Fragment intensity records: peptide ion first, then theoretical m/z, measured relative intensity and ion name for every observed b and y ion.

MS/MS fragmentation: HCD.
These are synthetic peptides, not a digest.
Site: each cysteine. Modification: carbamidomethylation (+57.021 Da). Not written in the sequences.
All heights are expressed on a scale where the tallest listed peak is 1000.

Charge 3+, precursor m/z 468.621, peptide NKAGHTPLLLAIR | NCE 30
175.119;140 = y1
236.666;40 = y4(2+)
243.145;60 = b2
254.635;180 = b5(2+)
288.203;60 = y2
305.159;170 = b6(2+)
314.182;30 = b3
353.685;30 = b7(2+)
359.240;370 = y3
398.276;450 = y7(2+)
410.227;100 = b8(2+)
448.800;40 = y8(2+)
466.769;50 = b9(2+)
472.324;750 = y4
508.263;170 = b5
517.329;10 = y9(2+)
545.840;30 = y10(2+)
581.359;120 = y11(2+)
585.408;870 = y5
609.310;210 = b6
645.406;80 = y12(2+)
698.492;370 = y6
795.545;1000 = y7
819.447;40 = b8
896.593;110 = y8
932.531;30 = b9
1090.673;10 = y10

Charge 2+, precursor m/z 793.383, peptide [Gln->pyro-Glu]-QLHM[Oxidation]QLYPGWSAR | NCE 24
175.119;120 = y1
246.156;20 = y2
333.188;100 = y3
362.182;230 = b3
509.218;150 = b4
576.289;30 = y5
637.276;180 = b5
673.342;1000 = y6
681.325;290 = y11(2+)
750.360;390 = b6
836.405;430 = y7
913.424;510 = b7
949.489;140 = y8
1077.548;150 = y9
1224.583;120 = y10
1253.577;30 = b10

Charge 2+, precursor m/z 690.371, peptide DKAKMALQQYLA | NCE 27
203.139;395 = y2
244.129;186 = b2
315.166;163 = b3
366.202;116 = y3
443.261;116 = b4
443.744;47 = b8(2+)
494.261;116 = y4
507.774;582 = b9(2+)
574.302;116 = b5
589.305;1000 = b10(2+)
622.320;70 = y5
632.858;116 = y11(2+)
645.339;233 = b6
645.847;582 = b11(2+)
735.404;47 = y6
758.423;326 = b7
886.482;326 = b8
1014.540;395 = b9
1065.576;47 = y9
1136.613;70 = y10
1177.603;233 = b10

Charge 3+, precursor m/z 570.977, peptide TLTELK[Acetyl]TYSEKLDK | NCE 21
215.139;120 = b2
316.187;10 = b3
577.309;20 = y9(2+)
633.851;50 = y10(2+)
698.372;70 = y11(2+)
748.896;1000 = y12(2+)
805.438;30 = y13(2+)

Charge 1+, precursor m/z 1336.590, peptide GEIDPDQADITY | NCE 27
187.071;20 = b2
283.129;10 = y2
300.155;10 = b3
415.182;60 = b4
511.240;10 = y4
512.235;40 = b5
627.262;30 = b6
710.336;90 = y6
755.321;650 = b7
825.362;10 = y7
826.358;590 = b8
922.415;690 = y8
941.385;550 = b9
1037.442;230 = y9
1054.469;1000 = b10
1150.526;40 = y10
1155.516;450 = b11

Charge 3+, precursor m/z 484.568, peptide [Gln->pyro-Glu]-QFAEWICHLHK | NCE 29
147.113;200 = y1
259.108;200 = b2
267.661;20 = y4(2+)
284.172;180 = y2
330.145;200 = b3
347.676;210 = y5(2+)
397.256;70 = y3
404.218;430 = y6(2+)
459.187;70 = b4
497.258;1000 = y7(2+)
534.315;120 = y4
561.779;480 = y8(2+)
597.298;620 = y9(2+)
645.267;40 = b5
694.345;430 = y5
807.429;190 = y6
993.509;70 = y7

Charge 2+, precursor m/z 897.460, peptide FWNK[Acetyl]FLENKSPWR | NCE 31
175.119;300 = y1
334.155;250 = b2
458.251;310 = y3
545.283;500 = y4
618.303;240 = b4
730.886;490 = y11(2+)
787.421;490 = y6
916.464;620 = y7
1029.548;620 = y8
1176.616;1000 = y9
1346.722;260 = y10
1460.765;740 = y11

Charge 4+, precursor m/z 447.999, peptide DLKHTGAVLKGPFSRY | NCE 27
182.081;1000 = y1
229.118;130 = b2
247.640;60 = b4(2+)
298.164;80 = b5(2+)
326.674;60 = b6(2+)
335.171;250 = y5(2+)
356.206;50 = y9(3+)
363.682;190 = y6(2+)
411.727;80 = b8(2+)
425.214;80 = y3
427.730;100 = y7(2+)
432.575;110 = y12(3+)
478.261;120 = y13(3+)
484.272;190 = y8(2+)
494.272;130 = b4
520.960;270 = y14(3+)
533.806;90 = y9(2+)
536.639;300 = b15(3+)
558.654;100 = y15(3+)
569.324;130 = y10(2+)
572.283;230 = y4
597.835;300 = y11(2+)
609.354;440 = b12(2+)
648.359;130 = y12(2+)
669.336;150 = y5
716.888;110 = y13(2+)
726.357;350 = y6
854.452;50 = y7

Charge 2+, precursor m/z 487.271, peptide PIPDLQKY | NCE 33
182.081;200 = y1
211.144;360 = b2
310.176;270 = y2
382.203;320 = y6(2+)
423.224;20 = b4
438.235;80 = y3
536.308;10 = b5
551.319;130 = y4
664.366;20 = b6
666.346;110 = y5
763.398;1000 = y6
876.483;40 = y7

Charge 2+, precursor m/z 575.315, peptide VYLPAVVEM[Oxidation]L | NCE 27
132.102;260 = y1
263.139;1000 = b2
279.137;300 = y2
376.223;200 = b3
408.180;140 = y3
507.248;230 = y4
643.381;230 = b6
774.407;780 = y7
871.492;90 = b8
887.491;220 = y8

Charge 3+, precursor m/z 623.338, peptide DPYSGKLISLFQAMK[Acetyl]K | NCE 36
147.113;180 = y1
213.087;440 = b2
317.218;1000 = y2
376.150;170 = b3
448.259;360 = y3
519.296;980 = y4
647.354;410 = y5
761.383;180 = b7
794.423;630 = y6
874.467;130 = b8
994.539;500 = y8
1107.623;170 = y9

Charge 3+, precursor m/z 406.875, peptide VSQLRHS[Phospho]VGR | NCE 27
175.119;60 = y1
187.108;160 = b2
232.140;60 = y2
292.679;10 = b5(2+)
315.166;10 = b3
318.137;30 = y5(2+)
331.209;110 = y3
396.187;50 = y6(2+)
452.729;200 = y7(2+)
498.207;30 = y4
516.759;180 = y8(2+)
560.275;1000 = y9(2+)
584.352;30 = b5
635.266;20 = y5

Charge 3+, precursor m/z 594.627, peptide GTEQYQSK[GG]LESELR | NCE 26
159.076;260 = b2
175.119;120 = y1
252.642;20 = y4(2+)
288.119;50 = b3
288.203;220 = y2
373.706;60 = y6(2+)
416.178;100 = b4
417.246;110 = y3
494.775;170 = y7(2+)
504.278;730 = y4
518.738;50 = b8(2+)
538.291;360 = y8(2+)
575.280;20 = b9(2+)
579.241;90 = b5
602.320;80 = y9(2+)
633.320;1000 = y5
683.852;320 = y10(2+)
707.299;50 = b6
746.404;760 = y6
747.881;120 = y11(2+)
794.332;50 = b7
812.402;200 = y12(2+)
988.542;50 = y7
1036.469;40 = b8
1075.574;140 = y8
1203.633;30 = y9
1366.696;20 = y10